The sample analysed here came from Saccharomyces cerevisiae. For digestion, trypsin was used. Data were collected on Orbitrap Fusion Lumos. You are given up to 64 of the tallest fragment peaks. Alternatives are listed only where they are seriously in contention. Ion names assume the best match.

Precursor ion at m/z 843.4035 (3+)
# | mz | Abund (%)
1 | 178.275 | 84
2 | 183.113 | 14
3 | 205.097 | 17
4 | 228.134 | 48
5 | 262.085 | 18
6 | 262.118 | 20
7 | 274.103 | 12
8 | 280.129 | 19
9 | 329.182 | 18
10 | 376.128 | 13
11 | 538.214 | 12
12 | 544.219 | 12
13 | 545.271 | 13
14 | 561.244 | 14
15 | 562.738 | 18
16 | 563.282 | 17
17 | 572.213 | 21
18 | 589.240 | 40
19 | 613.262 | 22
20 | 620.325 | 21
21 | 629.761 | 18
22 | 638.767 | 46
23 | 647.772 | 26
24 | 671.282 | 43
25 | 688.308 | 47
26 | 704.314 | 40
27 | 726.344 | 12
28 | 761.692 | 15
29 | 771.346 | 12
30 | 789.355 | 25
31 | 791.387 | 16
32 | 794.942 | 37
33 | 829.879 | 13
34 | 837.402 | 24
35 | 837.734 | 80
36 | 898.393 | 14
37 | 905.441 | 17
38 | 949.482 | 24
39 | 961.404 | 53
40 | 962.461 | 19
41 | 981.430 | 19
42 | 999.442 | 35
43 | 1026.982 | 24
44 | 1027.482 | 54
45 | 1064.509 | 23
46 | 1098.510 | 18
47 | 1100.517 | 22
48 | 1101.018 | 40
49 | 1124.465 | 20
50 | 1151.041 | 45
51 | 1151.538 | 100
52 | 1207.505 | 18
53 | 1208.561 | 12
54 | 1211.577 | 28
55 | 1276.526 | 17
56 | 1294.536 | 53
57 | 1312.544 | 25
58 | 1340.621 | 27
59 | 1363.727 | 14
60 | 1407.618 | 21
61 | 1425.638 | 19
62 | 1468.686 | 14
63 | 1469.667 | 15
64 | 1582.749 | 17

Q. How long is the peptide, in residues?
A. Number of residues: 21.

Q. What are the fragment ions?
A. 620.325 y5+; 949.482 y8+; 1064.509 y9+; 1211.577 y10+; 1340.621 y11+; 1468.686 y12+; 791.387 y13++; 905.441 y15++; 962.461 y16++; 1026.982 y17++; 1100.517 y18++; 1151.041 y19++; 228.134 b2+; 329.182 b3+; 837.402 p-H2O+++; 837.734 p-NH3+++; 1027.482 y17++ 13C; 1101.018 y18++ 13C; 1151.538 y19++ 13C

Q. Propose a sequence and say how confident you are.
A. LNTFENDLLQEFDSELSKEEK
Match confidence: almost certain

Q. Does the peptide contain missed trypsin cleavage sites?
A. 1 in total, after K18.

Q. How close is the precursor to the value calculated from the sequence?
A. Compared with the calculated m/z (843.4061), the error amounts to -3.1 ppm.

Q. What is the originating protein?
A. Structural maintenance of chromosomes protein 3 (SMC3, P47037), residues 782 to 802.

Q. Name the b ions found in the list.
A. b2 and b3.